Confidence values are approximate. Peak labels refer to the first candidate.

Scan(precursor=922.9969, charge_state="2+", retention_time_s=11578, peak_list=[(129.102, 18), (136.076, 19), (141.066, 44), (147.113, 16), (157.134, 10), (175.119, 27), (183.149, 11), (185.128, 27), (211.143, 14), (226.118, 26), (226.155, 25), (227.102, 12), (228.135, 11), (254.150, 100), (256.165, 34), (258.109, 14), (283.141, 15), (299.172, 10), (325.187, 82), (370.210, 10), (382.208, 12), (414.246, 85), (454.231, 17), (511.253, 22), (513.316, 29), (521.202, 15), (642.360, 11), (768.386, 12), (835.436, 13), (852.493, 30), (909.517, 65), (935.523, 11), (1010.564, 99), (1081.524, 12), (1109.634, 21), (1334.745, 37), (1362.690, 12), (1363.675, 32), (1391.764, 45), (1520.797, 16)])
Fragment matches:
m/z 175.12: y1
m/z 414.25: y4
m/z 513.32: y5
m/z 642.36: y6
m/z 852.49: y8
m/z 909.52: y9
m/z 1010.56: y10
m/z 1109.63: y11
m/z 1334.75: y13
m/z 1391.76: y14
m/z 1520.80: y15
m/z 141.07: b1
m/z 254.15: b2
m/z 325.19: b3
m/z 454.23: b4
m/z 511.25: b5
m/z 835.44: b8
m/z 226.16: a2
m/z 157.13: int(LA-CO)
m/z 183.15: int(PI-CO)
m/z 185.13: int(LA)
m/z 211.14: int(PI)
m/z 226.12: int(PQ)
m/z 228.14: int(QV)
m/z 258.11: int(AEG)
m/z 283.14: int(GPQ)
m/z 382.21: int(GPQV)
Putative IDs: {"[Carbamyl]-PLAEGPQVTGPIEVPAAR": 0.99}
Modified residues: carbamylation on the N-terminus; Theoretical neutral mass: 1843.9792 Da; Intensity explained: 81%; Source protein: Cysteine-rich protein 2 (CRIP2, P52943); Residues: 80-97; Organism: Homo sapiens

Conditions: Organism(s): Homo sapiens. Conditions of this sample: material: cell line; strain: JHOS4. The proteins underwent trypsin digestion. Fragmentation was done with HCD.